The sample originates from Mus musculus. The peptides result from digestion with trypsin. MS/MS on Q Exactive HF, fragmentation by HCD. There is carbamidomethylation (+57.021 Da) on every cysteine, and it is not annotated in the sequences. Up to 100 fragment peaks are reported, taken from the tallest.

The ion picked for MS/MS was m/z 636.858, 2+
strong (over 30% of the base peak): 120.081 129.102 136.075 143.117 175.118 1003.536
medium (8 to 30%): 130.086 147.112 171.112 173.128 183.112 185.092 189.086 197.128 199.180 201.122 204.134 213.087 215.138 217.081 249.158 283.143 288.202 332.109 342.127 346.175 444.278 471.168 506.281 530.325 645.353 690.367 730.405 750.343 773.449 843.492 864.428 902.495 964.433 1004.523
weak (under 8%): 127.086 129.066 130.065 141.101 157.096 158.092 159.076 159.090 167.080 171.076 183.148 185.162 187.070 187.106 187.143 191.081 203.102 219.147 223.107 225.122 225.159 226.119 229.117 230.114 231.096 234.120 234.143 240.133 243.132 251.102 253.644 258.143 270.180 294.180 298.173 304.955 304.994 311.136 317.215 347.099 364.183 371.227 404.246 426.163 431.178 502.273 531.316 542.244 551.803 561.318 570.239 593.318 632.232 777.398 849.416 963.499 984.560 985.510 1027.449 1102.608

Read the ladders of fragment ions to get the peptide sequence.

The uncharged mass of the precursor at m/z 636.858 (2+) is 1271.701 Da.

With water plus a proton (19.018) as the starting point, the y ladder from the C-terminus reads:
y1 175.118: +156.100 = R
y2 288.202: +113.084 = L/I
y4 530.325: +242.123 = possibly E + L/I, or K + N (order not shown)
y5 645.353: +115.028 = D
y6 773.449: +128.096 = K
y7 902.495: +129.046 = E
y8 1003.536: +101.041 = T
y9 1102.608: +99.072 = V
Last y ion to whole peptide (MH+): 170.10 = possibly A + V, or G + L/I (order not shown)

b fragments, read from the N-terminus, starting with one proton (1.007):
b2 171.112: +170.105 = possibly A + V, or G + L/I (order not shown)
b3 270.180: +99.068 = V
b4 371.227: +101.047 = T
b? 985.510: +614.283 = a stretch of undetermined residues
Interval from the last b ion to the full peptide (MH+ less H2O): 269.19 = possibly L/I + R (order not shown)

Putting the steps together: (170.105 Da)VTEKD(242.123 Da)LR. This is not a full sequence. L is written for L/I.

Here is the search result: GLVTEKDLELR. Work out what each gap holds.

170.105 = GL (calculated 170.106)
242.123 = LE (calculated 242.127)
Calculated mass 1271.709 Da; observed 1271.701 Da.

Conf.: 0.99
Peaks accounted for: a2 143.117, y1-NH3 158.092, b2 171.112, y1 175.118, b3 270.180, y2 288.202, b4 371.227, y8 2+ 502.273, y4 530.325, y9 2+ 551.803, y5 645.353, y6 773.449, y7 902.495, b9 985.510, y8 1003.536, y9 1102.608
Apparently also in the isolation window: YFDVCADAVSK [z=2] - y1 147.112, y2 234.143, b2 311.136, y4 404.246, b3 426.163, y7 750.343, y9 964.433